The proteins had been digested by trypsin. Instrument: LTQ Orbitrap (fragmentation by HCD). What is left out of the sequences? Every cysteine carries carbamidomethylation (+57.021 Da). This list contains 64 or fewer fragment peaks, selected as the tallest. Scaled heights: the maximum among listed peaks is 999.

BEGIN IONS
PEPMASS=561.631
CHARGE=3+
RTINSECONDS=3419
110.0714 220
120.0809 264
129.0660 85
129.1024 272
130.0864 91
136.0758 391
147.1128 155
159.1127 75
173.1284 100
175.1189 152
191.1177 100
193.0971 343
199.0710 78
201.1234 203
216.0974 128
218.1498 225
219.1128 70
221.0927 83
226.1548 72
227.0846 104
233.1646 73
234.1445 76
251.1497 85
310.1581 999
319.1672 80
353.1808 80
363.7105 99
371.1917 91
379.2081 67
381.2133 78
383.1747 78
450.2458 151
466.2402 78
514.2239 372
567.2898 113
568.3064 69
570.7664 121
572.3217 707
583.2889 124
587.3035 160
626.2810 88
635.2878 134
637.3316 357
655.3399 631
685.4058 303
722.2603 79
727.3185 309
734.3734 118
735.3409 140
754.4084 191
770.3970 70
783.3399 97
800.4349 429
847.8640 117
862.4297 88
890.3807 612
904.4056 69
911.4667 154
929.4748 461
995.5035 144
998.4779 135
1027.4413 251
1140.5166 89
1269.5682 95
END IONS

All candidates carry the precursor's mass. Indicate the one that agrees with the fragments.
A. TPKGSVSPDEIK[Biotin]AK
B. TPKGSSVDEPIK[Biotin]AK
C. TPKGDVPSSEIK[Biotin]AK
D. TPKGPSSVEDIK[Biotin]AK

Chosen: D (TPKGPSSVEDIK[Biotin]AK).

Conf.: 90%
Matched peaks: y3 572.3217 | b7 655.3399 | y6 929.4748 | y5 800.4349 | b7-H2O 637.3316 | y4 685.4058 | y1-H2O 129.1024 | y2 218.1498 | y2-NH3 201.1234 | b8 754.4084 | y1 147.1128 | y6-H2O 911.4667 | b10 998.4779 | int DIK[Biotin] 583.2889 | y12-NH3++ 734.3734 | int PSSV 371.1917 | y1-NH3 130.0864 | b7-H2O++ 319.1672 | b6 568.3064